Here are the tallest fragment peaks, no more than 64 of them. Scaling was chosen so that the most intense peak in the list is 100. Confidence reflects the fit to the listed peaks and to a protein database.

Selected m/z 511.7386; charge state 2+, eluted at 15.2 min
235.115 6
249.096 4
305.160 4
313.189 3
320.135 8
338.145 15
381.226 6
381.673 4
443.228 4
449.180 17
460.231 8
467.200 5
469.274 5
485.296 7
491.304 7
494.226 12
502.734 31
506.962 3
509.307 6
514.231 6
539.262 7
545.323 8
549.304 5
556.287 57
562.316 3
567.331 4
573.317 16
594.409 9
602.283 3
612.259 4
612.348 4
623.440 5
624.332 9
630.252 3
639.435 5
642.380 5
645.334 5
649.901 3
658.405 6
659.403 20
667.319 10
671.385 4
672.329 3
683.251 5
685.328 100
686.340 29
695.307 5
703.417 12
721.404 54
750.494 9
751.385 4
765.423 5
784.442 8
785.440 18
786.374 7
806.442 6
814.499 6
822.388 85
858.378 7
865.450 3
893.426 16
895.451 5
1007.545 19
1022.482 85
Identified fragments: 556.29 = y4 | 685.33 = y5 | 822.39 = y6 | 893.43 = y7 | 338.15 = b3 | 630.25 = b5 | 305.16 = y2-17 | 539.26 = y4-17 | 667.32 = y5-18 | 320.14 = b3-18 | 449.18 = b4-18 | 502.73 = p-18^2
Match: EAHEYAFR
Reliability: confident
Modifications: none; Chemical formula: C46H63N13O14; Theoretical neutral mass: 1021.4617 Da; Bonds covered: 5 of 7; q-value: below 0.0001; Observed mass: 1021.463 Da

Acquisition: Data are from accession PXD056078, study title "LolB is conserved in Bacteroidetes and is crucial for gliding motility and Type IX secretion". Biological source: Flavobacterium johnsoniae. Membranes pelleted by ultracentrifugation, inner membrane solubilized with N-lauroylsarcosine; FASP trypsin digestion; nanoElute2 60 min gradient, C18 25 cm column; timsTOF Pro PASEF; PEAKS label-free quantification. Proteins were subjected to digestion with trypsin. Instrument | timsTOF Pro.